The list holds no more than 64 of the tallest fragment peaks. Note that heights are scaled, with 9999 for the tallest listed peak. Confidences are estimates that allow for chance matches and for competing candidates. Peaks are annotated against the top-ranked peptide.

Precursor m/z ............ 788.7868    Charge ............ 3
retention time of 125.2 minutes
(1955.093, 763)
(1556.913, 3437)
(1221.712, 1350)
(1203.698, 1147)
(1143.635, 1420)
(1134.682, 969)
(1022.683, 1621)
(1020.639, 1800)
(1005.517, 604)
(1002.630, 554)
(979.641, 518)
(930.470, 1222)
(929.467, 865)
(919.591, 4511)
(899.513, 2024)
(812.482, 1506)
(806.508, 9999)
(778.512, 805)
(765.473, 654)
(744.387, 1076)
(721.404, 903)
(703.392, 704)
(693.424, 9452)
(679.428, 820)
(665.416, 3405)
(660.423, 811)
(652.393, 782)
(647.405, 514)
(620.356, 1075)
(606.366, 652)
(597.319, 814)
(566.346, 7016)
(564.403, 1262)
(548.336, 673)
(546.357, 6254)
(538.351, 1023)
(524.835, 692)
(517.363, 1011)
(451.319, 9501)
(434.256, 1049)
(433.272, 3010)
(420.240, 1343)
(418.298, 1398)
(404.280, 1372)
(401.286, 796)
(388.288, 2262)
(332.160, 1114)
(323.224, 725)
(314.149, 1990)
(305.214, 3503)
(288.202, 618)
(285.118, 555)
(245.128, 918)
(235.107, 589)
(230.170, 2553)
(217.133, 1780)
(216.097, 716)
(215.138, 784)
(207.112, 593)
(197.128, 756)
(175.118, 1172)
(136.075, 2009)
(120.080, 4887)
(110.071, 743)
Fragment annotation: 451.319 [y1 +K(tmtpro)], 566.346 [y2 +D], 665.416 [y3 +V], 812.482 [y4 +F], 899.513 [y5 +S], 1143.635 [y7 +PF], 433.272 [b1 +(tmtpro)-Q], 546.357 [b2 +L], 693.424 [b3 +F], 806.508 [b4 +L], 919.591 [b5 +I], 1020.639 [b6 +T], 1134.682 [b7 +N], 1221.712 [b8 +S], 548.336 [y2-H2O], 647.405 [y3-H2O], 1002.630 [b6-H2O], 1203.698 [b8-H2O], 778.512 [a4], 197.128 [internal-IT-H2O], 207.112 [internal-FS-CO], 215.138 [internal-IT], 216.097 [internal-TN], 217.133 [internal-PF-CO], 235.107 [internal-FS], 245.128 [internal-PF], 314.149 [internal-SPF-H2O], 332.160 [internal-SPF], 120.080 [F immonium], 305.214 [whole tag]
Rank 1: (tmtpro)-QLFLITNSPFSFVDK(tmtpro)
Chance of being right: 0.99
Formula: C100[13C]14H176N20[15N]4O29
Calculated monoisotopic mass: 2363.3386 Da
Mass error: -0.0 ppm
Backbone bonds with an ion: 13 of 14
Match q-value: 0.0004
From protein: 5'-nucleotidase domain containing 2 (Nt5dc2, A0A2I3BR81)
Location: 296-310
Measured neutral mass: 2363.339 Da

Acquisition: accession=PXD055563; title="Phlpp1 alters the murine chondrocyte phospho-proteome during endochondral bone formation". Sample species: Mus musculus. Sample details: material: chondrocytes; extract: total protein (unenriched); fraction: 01. Protease: trypsin. The peptides were measured on Orbitrap Fusion Lumos.